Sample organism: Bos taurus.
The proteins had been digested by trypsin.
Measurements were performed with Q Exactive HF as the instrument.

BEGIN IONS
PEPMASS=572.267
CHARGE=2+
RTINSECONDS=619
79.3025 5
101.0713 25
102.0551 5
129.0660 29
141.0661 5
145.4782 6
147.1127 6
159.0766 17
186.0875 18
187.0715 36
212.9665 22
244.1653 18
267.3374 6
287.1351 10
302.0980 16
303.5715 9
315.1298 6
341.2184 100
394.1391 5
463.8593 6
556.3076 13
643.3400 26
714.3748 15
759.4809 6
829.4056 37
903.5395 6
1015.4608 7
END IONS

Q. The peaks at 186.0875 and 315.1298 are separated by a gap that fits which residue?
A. The peaks are 129.0423 apart, matching glutamate (E) with residue mass 129.0426.

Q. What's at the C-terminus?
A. Lysine, written K.

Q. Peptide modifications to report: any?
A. None.

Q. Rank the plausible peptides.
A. GAGEDASSQPPK - secure, 99%

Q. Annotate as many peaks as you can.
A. 101.0713 a2, 102.0551 E immonium, 129.0660 b2, 141.0661 internal AS-H2O, 147.1127 y1, 159.0766 internal AS, 186.0875 b3, 187.0715 internal GE, 244.1653 y2, 287.1351 a4, 302.0980 internal GED, 315.1298 b4, 341.2184 y3, 556.3076 y5, 643.3400 y6, 714.3748 y7, 829.4056 y8, 1015.4608 y10